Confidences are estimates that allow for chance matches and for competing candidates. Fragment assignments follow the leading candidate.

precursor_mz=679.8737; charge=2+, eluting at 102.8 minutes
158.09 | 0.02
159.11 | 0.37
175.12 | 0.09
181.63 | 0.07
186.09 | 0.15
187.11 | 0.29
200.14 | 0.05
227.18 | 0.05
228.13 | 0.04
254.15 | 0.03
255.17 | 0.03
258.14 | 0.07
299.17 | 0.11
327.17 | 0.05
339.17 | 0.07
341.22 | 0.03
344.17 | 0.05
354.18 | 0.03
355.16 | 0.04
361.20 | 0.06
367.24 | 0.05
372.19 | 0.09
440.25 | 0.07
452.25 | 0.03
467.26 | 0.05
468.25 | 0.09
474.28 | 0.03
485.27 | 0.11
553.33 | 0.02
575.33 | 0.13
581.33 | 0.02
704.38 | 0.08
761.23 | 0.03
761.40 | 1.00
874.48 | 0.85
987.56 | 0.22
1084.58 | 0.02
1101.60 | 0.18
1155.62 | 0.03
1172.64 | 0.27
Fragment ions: 158.09 -> y1-NH3, 159.11 -> a2, 175.12 -> y1, 186.09 -> internal-AN, 187.11 -> b2, 200.14 -> internal-NL-CO, 227.18 -> internal-LL, 228.13 -> internal-NL, 258.14 -> b3, 299.17 -> internal-ANL, 341.22 -> internal-NLL, 344.17 -> y2-NH3, 354.18 -> b4-H2O, 355.16 -> b4-NH3, 361.20 -> y2, 372.19 -> b4, 467.26 -> b5-H2O, 468.25 -> b5-NH3, 474.28 -> y3, 485.27 -> b5, 575.33 -> y4, 581.33 -> b6-NH3, 704.38 -> y5, 761.40 -> y6, 874.48 -> y7, 987.56 -> y8, 1084.58 -> y9-NH3, 1101.60 -> y9, 1155.62 -> y10-NH3, 1172.64 -> y10
Leading candidate: SVANLLGETIWR [0.99]
Modifications: none | Calculated monoisotopic mass: 1357.7354 Da | Bonds covered: 10 of 11 | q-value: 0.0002 | Termini: one end was not made by the enzyme | Order taken from the database: S1-V2

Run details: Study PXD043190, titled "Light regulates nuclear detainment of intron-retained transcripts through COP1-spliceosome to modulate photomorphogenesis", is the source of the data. Species: Arabidopsis thaliana. The proteins had been digested by trypsin. Instrument and fragmentation method: Orbitrap Fusion, HCD.